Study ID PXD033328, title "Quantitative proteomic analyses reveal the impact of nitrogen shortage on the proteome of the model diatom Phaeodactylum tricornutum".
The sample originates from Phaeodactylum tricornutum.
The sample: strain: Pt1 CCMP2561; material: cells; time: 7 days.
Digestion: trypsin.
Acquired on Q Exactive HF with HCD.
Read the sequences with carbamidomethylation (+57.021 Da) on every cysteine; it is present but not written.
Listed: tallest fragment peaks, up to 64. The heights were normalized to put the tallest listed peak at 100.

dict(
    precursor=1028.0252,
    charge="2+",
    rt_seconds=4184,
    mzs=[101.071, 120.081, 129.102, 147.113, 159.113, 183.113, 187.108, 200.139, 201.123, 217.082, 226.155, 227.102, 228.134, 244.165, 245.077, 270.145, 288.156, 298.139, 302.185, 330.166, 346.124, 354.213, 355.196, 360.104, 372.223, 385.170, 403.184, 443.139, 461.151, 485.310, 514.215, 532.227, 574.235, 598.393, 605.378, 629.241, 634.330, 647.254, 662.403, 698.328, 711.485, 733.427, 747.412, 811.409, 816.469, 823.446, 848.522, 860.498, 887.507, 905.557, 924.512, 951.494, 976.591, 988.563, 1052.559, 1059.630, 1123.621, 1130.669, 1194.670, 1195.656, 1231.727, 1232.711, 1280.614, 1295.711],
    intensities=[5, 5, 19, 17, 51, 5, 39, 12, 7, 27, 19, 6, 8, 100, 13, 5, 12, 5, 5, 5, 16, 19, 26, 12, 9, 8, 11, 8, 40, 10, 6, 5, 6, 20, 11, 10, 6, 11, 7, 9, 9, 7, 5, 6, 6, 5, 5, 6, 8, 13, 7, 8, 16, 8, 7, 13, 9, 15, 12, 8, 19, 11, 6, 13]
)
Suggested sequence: SVTDEDLTAM(+15.99)AGHILLQPK (firm)
PTMs: oxidation on M10; Calculated monoisotopic mass: 2054.0354 Da; Explained intensity: 76%; Cleavages seen: 17 of 18; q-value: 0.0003; From protein: Photosystem II extrinsic protein V (psbV, A0T0C6); Location: 132-150; Taxon: Phaeodactylum tricornutum; Order not fixed by the main ion series: S1-V2
Peak annotations: 147.113 [y1]; 244.165 [y2]; 372.223 [y3]; 485.310 [y4]; 598.393 [y5]; 711.485 [y6]; 848.522 [y7]; 905.557 [y8]; 976.591 [y9]; 1123.621 [y10]; 1194.670 [y11]; 1295.711 [y12]; 187.108 [b2]; 288.156 [b3]; 403.184 [b4]; 532.227 [b5]; 647.254 [b6]; 129.102 [y1-H2O]; 226.155 [y2-H2O]; 354.213 [y3-H2O]; 355.196 [y3-NH3]; 1059.630 [y10-CH4SO]; 1130.669 [y11-CH4SO]; 270.145 [b3-H2O]; 385.170 [b4-H2O]; 514.215 [b5-H2O]; 629.241 [b6-H2O]; 159.113 [a2]; 183.113 [internal VT-H2O]; 201.123 [internal VT]; 217.082 [internal TD]; 245.077 [internal DE]; 330.166 [internal DLT]; 346.124 [internal TDE]; 360.104 [internal DED]; 461.151 [internal TDED]; 101.071 [Q immonium]